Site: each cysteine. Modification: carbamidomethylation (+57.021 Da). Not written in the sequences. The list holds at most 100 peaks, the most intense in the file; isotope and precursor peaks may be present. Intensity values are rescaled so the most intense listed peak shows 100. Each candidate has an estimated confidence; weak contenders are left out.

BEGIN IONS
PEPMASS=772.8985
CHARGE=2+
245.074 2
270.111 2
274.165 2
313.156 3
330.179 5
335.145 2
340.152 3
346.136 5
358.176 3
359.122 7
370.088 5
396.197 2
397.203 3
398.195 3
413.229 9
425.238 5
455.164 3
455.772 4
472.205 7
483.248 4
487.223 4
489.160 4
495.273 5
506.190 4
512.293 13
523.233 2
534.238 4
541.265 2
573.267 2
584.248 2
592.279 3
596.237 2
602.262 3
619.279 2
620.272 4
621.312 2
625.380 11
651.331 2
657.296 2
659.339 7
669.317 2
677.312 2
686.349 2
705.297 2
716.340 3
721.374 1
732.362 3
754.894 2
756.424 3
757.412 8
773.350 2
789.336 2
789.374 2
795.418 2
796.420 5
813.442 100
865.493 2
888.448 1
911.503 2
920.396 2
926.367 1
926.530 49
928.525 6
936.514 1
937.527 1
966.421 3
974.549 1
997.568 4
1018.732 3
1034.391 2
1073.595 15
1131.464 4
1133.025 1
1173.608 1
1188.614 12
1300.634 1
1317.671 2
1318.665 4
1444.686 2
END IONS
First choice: LNEDFLGMLVHTR (prob. 99%)
Molecular formula: C68H109N19O20S; Monoisotopic mass: 1543.7817 Da; Precursor mass error: +0.5 ppm; Intensity explained: 62%; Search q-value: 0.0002; Stretches of unproven order: L1-N2, H11-R13
Marked peaks: y(7) (813.442), y(8) (926.530), y(9) (1073.595), y(4) (512.293), y(10) (1188.614), y(5) (625.380), y(3) (413.229), int. NED (359.122), y(11)^2+ (659.339), b(4) (472.205), y(4)-NH3 (495.273), y(7)-NH3 (796.420), int. NEDF (506.190), b(3)-NH3 (340.152), b(6) (732.362), y(6) (756.424), b(7) (789.374), b(5) (619.279), y(3)-NH3 (396.197), y(11) (1317.671), y(11)-NH3 (1300.634)

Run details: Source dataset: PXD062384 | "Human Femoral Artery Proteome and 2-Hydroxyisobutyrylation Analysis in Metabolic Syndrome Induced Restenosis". The analysed material came from Homo sapiens. Digested with trypsin. The measurements were made on timsTOF Pro. Fragment m/z values are singly charged equivalents where a charge could be assigned, and as recorded otherwise.